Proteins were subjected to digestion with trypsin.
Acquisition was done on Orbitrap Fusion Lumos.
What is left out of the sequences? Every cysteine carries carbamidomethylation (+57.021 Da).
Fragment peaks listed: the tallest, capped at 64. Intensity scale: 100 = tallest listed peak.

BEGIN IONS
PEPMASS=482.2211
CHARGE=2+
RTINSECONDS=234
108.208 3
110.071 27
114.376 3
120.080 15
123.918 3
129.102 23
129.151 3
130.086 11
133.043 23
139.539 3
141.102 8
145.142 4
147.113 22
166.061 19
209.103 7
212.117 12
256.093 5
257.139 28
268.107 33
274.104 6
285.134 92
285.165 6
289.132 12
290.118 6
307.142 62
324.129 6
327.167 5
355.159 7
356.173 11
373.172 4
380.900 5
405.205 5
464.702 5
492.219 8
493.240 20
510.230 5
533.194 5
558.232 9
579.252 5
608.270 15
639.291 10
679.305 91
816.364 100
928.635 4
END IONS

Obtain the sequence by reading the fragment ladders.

Neutral mass 962.428 Da (precursor m/z 482.2211, 2+).

y ladder from the C-terminus, baseline water + proton = 19.018:
y1 147.113: +128.095 = K
y2 307.142: +160.029 = C(+57.02)
y ion 493.240: +186.098 = a gap, perhaps W, or S + V
y ion 608.270: +115.030 = D
y ion 679.305: +71.035 = A
y ion 816.364: +137.059 = H
Gap between the last y ion and the whole peptide (MH+): 147.07 = F

Reading from the N-terminal end, the b series starts at a proton (1.007):
b2 285.134: +284.127 = a gap, perhaps F + H
b3 356.173: +71.039 = A
b5 558.232: +202.059 = a gap, perhaps A + M, or D + S
MH+ - H2O - last b ion: 387.19 = a stretch that the mass alone does not identify

Joining the ladders at b 558.232 and y 493.240: 87.03 = S
Joining the ladders at b 558.232 and y 307.142: 99.07 = V

It matches FHADSVCK, which is 962.428 Da by calculation.

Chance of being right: 0.99
Peak identities:
816.364  y7
285.134  b2
679.305  y6
307.142  y2
257.139  a2
110.071  imm H
133.043  imm C(cam)
129.102  y1-H2O
147.113  y1
493.240  y4
608.270  y5
120.080  imm F
289.132  y2-H2O
130.086  y1-NH3
356.173  b3
639.291  b6-H2O
558.232  b5
209.103  int(HA)
324.129  int(HAD)
274.104  int(ADS)
290.118  y2-NH3
256.093  int(ADS-H2O)
373.172  int(ADSV)